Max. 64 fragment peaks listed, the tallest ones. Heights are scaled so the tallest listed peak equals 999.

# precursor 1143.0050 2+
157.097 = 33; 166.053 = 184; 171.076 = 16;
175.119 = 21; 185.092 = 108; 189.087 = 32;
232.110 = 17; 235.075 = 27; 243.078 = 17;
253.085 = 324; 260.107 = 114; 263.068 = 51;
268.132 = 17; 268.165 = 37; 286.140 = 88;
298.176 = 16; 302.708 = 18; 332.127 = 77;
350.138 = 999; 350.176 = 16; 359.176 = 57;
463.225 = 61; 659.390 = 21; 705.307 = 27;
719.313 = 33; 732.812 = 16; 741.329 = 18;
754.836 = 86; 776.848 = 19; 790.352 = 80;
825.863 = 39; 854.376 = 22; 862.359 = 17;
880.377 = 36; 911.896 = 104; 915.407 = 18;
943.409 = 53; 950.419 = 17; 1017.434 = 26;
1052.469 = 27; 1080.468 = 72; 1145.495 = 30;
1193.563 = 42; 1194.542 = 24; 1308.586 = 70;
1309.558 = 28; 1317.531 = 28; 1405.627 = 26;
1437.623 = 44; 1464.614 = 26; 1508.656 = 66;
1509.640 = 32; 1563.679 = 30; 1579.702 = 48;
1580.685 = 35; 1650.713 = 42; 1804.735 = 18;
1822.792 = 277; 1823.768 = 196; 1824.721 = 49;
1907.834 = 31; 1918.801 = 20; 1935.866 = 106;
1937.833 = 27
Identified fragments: 166.053 is y1 +M[Oxidation]; 253.085 is y2 +S; 350.138 is y3 +P; 463.225 is y4 +I; 260.107 is b2 +VC[Carbamidomethyl]; 359.176 is b3 +V; 943.409 is b8; 1080.468 is b9 +H; 1193.563 is b10 +L; 1308.586 is b11 +D; 1437.623 is b12 +E; 719.313 is b12^2; 1508.656 is b13 +A; 754.836 is b13^2; 1579.702 is b14 +A; 790.352 is b14^2; 825.863 is b15^2 +A; 854.376 is b16^2 +G; 1822.792 is b17 +D; 911.896 is b17^2; 1935.866 is b18 +I; 189.087 is y2-CH4SO; 235.075 is y2-H2O; 286.140 is y3-CH4SO; 332.127 is y3-H2O; 232.110 is a2; 1052.469 is a9; 157.097 is internal PS-CO; 185.092 is internal PS; 298.176 is internal IPS
Putative peptide: VC[Carbamidomethyl]VFGDQHHLDEAAAGDIPSM[Oxidation] - 99%
PTMs: carbamidomethylation on C2 and oxidation on M21
Chemical formula: C96H145N27O34S2
Precursor error: +2.9 ppm
Share of listed intensity explained: 76%
Observed mass: 2283.995 Da
Cleavage: one end was not made by the enzyme

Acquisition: Organisms in this study: Caenorhabditis elegans and Homo sapiens. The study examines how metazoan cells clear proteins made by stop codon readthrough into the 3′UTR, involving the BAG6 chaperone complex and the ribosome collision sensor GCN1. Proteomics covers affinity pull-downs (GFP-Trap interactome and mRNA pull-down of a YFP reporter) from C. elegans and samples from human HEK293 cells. The sample was digested using trypsin. The measurements used Q Exactive HF as the mass spectrometer and HCD for fragmentation.